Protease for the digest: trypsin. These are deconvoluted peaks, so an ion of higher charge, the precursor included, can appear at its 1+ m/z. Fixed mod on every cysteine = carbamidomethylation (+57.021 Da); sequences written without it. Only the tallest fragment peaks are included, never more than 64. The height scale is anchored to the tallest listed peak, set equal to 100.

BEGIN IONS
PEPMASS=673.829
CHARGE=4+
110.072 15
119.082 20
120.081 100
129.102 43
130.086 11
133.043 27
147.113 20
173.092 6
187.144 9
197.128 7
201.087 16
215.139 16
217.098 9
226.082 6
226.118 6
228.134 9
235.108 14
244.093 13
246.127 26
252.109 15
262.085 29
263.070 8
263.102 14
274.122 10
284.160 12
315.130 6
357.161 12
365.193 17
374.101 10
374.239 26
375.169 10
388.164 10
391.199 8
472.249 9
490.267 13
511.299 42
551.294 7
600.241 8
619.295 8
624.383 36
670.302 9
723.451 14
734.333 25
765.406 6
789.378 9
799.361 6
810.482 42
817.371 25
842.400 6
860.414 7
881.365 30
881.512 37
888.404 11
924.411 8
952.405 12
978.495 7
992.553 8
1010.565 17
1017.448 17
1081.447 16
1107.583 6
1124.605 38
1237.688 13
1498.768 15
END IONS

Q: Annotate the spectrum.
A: 147.113 (y1), 374.239 (y3), 511.299 (y4), 624.383 (y5), 723.451 (y6), 810.482 (y7), 881.512 (y8), 1010.565 (y9), 1124.605 (y10), 1237.688 (y11), 1498.768 (y13), 263.102 (b2), 391.199 (b3), 490.267 (b4), 734.333 (b6), 881.365 (b7), 952.405 (b8), 1081.447 (b9), 129.102 (y1-H2O), 130.086 (y1-NH3), 992.553 (y9-H2O), 1107.583 (y10-NH3), 472.249 (b4-H2O), 817.371 (b7-CH4SO), 888.404 (b8-CH4SO), 1017.448 (b9-CH4SO), 235.108 (a2), 924.411 (a8), 173.092 (internal-AE-CO), 187.144 (internal-LT-CO), 197.128 (internal-LT-H2O), 201.087 (internal-AE), 215.139 (internal-LT), 226.082 (internal-NE-H2O), 228.134 (internal-LN), 244.093 (internal-NE), 246.127 (internal-CL-CO), 252.109 (internal-HN), 262.085 (internal-TC), 263.070 (internal-DM[+15.9949]), 274.122 (internal-CL), 315.130 (internal-NEA), 357.161 (internal-LTC-H2O), 365.193 (internal-LHN), 375.169 (internal-LTC), 388.164 (internal-CLN), 110.072 (Imm-H), 120.081 (Imm-F), 133.043 (Imm-C(cam))

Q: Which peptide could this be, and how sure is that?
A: FDKVEDM[+15.9949]AELTCLNEASVLHNIK 0.99